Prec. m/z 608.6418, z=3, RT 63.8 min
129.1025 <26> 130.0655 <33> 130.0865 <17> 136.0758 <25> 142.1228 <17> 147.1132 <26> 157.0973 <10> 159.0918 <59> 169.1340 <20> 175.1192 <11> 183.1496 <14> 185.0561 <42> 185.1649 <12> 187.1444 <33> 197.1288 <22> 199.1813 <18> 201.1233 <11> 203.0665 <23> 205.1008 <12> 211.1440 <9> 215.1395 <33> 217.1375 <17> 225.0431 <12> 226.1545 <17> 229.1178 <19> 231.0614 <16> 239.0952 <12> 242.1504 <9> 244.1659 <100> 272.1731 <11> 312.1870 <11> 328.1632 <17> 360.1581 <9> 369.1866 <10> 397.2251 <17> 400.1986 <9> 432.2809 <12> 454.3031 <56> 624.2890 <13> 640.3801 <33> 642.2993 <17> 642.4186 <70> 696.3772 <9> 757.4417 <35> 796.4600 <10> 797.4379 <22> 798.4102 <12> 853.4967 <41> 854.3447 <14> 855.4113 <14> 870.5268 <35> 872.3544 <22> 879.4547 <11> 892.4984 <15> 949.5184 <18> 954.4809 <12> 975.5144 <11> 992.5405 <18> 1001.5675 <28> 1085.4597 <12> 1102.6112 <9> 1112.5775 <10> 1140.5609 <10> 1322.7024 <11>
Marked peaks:
- y1, 147.1132
- y2, 244.1659
- y4, 454.3031
- y5, 640.3801
- y8, 853.4967
- y14^2, 797.4379
- b2, 231.0614
- b7, 872.3544
- b10, 1085.4597
- y1-H2O, 129.1025
- y1-NH3, 130.0865
- y2-H2O, 226.1545
- y5-NH3^2, 312.1870
- b7-H2O, 854.3447
- a2, 203.0665
- int. PDR, 369.1866
- int. WPL, 397.2251
- int. GGVW, 400.1986
- int. PDRWS, 642.2993
- imm(W), 159.0918
Top hit: DDPDRWSVGGVWPLPK, confident
Mods: none
Molecular formula: C84H122N22O24
Theoretical neutral mass: 1822.9002 Da
Mass error: +1.8 ppm
Bond coverage: 8 of 15
Stretches of unproven order: P3-S7, P13-L14
Further peaks fit a co-eluting peptide: LTMLDPLTLAK, 2+, precursor 608.36. Ions: b2 215.1395, y4 432.2809, y6 642.4186, y7 757.4417, y8 870.5268, y9 1001.5675

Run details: Protease used: trypsin. The data were collected using HCD fragmentation.